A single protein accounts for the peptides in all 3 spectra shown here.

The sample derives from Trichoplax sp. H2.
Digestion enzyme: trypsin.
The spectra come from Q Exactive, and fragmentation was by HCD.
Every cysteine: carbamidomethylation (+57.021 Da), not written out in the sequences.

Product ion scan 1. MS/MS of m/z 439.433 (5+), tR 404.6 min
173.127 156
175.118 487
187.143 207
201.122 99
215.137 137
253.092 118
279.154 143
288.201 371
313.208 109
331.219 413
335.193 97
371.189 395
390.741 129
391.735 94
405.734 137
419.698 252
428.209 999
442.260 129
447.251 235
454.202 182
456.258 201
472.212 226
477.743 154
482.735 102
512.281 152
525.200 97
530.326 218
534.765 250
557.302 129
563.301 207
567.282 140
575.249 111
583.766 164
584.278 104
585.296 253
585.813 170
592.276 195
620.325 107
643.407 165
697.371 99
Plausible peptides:
#1 NKHFGILTVDNVNSAHDRR 0.99
Ion assignments: 175.118 y1; 331.219 y2; 371.189 y6(2+); 428.209 y7(2+); 477.743 y8(2+); 534.765 y9(2+); 592.276 y10(2+); 697.371 b6; 405.734 b7(2+); 456.258 b8(2+); 563.301 b10(2+); 620.325 b11(2+); 313.208 y2-H2O; 419.698 y7-NH3(2+); 583.766 y10-NH3(2+); 447.251 b8-H2O(2+); 173.127 int. TV-CO; 187.143 int. LT-CO; 201.122 int. TV; 215.137 int. LT; 253.092 int. HD

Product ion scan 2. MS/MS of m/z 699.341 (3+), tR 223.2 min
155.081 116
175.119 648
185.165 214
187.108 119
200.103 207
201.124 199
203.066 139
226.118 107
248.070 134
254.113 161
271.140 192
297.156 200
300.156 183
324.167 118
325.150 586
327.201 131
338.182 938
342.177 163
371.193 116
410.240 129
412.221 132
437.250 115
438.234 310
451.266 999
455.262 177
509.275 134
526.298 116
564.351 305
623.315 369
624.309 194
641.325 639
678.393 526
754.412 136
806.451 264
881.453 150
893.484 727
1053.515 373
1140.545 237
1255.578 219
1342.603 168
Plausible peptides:
#1 QAAALADISESCSQNIVYR 0.98
Ion assignments: 175.119 y1; 338.182 y2; 437.250 y3; 1255.578 y10; 1342.603 y11; 200.103 b2; 271.140 b3; 342.177 b4; 455.262 b5; 526.298 b6; 641.325 b7; 754.412 b8; 254.113 b3-NH3; 324.167 b4-H2O; 325.150 b4-NH3; 438.234 b5-NH3; 509.275 b6-NH3; 623.315 b7-H2O; 201.124 int. IS; 248.070 int. SC; 300.156 int. LAD; 327.201 int. NIV; 371.193 int. ALAD

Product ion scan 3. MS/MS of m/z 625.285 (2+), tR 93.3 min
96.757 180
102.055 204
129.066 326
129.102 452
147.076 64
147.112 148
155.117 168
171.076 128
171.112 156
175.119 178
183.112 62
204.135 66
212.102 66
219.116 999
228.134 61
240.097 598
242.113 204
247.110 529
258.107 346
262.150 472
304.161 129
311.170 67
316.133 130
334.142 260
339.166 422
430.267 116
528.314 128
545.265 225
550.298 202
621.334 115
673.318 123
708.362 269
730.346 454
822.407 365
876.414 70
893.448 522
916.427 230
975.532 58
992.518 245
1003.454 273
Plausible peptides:
#1 M[+15.9949]VSWGGAPADSR 0.99
Ion assignments: 175.119 y1; 262.150 y2; 545.265 y5; 730.346 y8; 916.427 y9; 1003.454 y10; 247.110 b2; 334.142 b3; 183.112 b2-CH4SO; 316.133 b3-H2O; 219.116 a2
Apparently also in the isolation window: EQVANSAFVER/2 at m/z 625.31, with 258.107 b2; 304.161 y2; 550.298 y4; 621.334 y5; 708.362 y6; 822.407 y7; 893.448 y8; 992.518 y9

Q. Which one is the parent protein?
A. Uncharacterized protein (TRIADDRAFT_60571, B3S8K5, Trichoplax adhaerens).

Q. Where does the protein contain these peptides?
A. NKHFGILTVDNVNSAHDRR (53-71), QAAALADISESCSQNIVYR (441-459), MVSWGGAPADSR (484-495).

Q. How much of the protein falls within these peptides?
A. 5% coverage, from 50 of 1055 residues.